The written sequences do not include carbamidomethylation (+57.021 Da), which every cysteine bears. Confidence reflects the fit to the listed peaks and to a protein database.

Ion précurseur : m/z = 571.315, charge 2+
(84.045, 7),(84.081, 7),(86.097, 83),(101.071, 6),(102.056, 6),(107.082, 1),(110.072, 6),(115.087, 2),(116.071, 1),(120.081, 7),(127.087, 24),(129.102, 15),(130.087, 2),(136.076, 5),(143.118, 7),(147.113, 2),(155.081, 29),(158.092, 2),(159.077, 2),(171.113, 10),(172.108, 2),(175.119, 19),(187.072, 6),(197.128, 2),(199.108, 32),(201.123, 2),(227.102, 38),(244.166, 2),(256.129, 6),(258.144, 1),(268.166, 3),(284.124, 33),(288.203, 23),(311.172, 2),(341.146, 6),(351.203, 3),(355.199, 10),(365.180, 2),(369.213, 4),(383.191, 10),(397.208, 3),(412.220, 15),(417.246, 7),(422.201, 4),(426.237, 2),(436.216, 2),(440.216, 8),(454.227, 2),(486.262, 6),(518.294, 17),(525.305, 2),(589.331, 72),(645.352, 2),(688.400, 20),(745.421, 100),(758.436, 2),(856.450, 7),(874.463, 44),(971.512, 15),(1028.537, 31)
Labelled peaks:
175.119 y1
288.203 y2
417.246 y3
518.294 y4
589.331 y5
688.400 y6
745.421 y7
874.463 y8
971.512 y9
486.262 y9++
1028.537 y10
171.113 b2
268.166 b3
397.208 b4
454.227 b5
158.092 y1-NH3
856.450 y8-H2O
436.216 b5-H2O
143.118 a2
369.213 a4
426.237 a5
127.087 internal GP-CO
155.081 internal GP
159.077 internal EG-CO
187.072 internal EG
199.108 internal PE-CO
227.102 internal PE
284.124 internal GPE
341.146 internal GPEG
383.191 internal PEGV
84.045 immonium E-H2O
86.097 immonium L/I
102.056 immonium E
Sequence: IGPEGVATELR
Confidence in the match: secure
Also possible: -
Theoretical neutral mass: 1140.6139 Da
Matched intensity: 85%
Bonds covered: 10 of 10
Residues the ladder does not order: none

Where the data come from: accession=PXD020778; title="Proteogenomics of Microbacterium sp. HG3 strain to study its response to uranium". Organism(s): Microbacterium sp. Recorded for this sample: strain: HG3. Protease: trypsin. These spectra were measured on Q Exactive HF.